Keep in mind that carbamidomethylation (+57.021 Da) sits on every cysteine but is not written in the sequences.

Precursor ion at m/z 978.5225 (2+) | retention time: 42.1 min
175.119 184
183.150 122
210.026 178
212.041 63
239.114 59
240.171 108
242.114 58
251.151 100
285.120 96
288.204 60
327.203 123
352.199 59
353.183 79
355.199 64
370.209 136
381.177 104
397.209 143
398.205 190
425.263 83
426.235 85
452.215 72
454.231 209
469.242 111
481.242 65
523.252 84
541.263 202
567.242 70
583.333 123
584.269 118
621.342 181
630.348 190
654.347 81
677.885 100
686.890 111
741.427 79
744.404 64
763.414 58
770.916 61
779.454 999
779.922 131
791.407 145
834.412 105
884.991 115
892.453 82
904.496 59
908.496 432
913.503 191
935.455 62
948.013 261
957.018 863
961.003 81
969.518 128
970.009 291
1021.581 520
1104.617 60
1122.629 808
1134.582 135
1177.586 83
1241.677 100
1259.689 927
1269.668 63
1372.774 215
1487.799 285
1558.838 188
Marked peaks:
175.12 → y(1) +R
288.20 → y(2) +I
425.26 → y(3) +H
583.33 → y(5) +SA
779.45 → y(7) +PV
908.50 → y(8) +E
1021.58 → y(9) +L
1122.63 → y(10) +T
1259.69 → y(11) +H
630.35 → y(11)++
1372.77 → y(12) +I
686.89 → y(12)++
1487.80 → y(13) +D
744.40 → y(13)++
1558.84 → y(14) +A
779.92 → y(14)++
884.99 → y(16)++ +PI
913.50 → y(17)++ +G
285.12 → b(3) +[Carbamyl]-SGP
398.21 → b(4) +I
469.24 → b(5) +A
584.27 → b(6) +D
834.41 → b(8) +IH
935.46 → b(9) +T
1177.59 → b(11) +LE
1104.62 → y(10)-H2O
1241.68 → y(11)-H2O
621.34 → y(11)-H2O++
677.89 → y(12)-H2O++
770.92 → y(14)-H2O++
904.50 → y(17)-H2O++
370.21 → a(4)
969.52 → prec-H2O++
970.01 → prec-NH3++
239.11 → internal-HT
251.15 → internal-IH
352.20 → internal-IHT
355.20 → internal-PVSA
397.21 → internal-PIAD
481.24 → internal-HTLE
Proposed sequence: [Carbamyl]-SGPIADIHTLEPVSAHIR [0.70]
Measured neutral mass: 1955.030 Da

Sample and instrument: Taxon: Candidatus Nitrospira inopinata. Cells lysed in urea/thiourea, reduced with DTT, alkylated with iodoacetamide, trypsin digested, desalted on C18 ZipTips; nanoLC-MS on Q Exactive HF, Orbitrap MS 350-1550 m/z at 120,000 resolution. The proteins underwent trypsin digestion. The mass spectrometer used was Q Exactive HF, with HCD as the fragmentation method.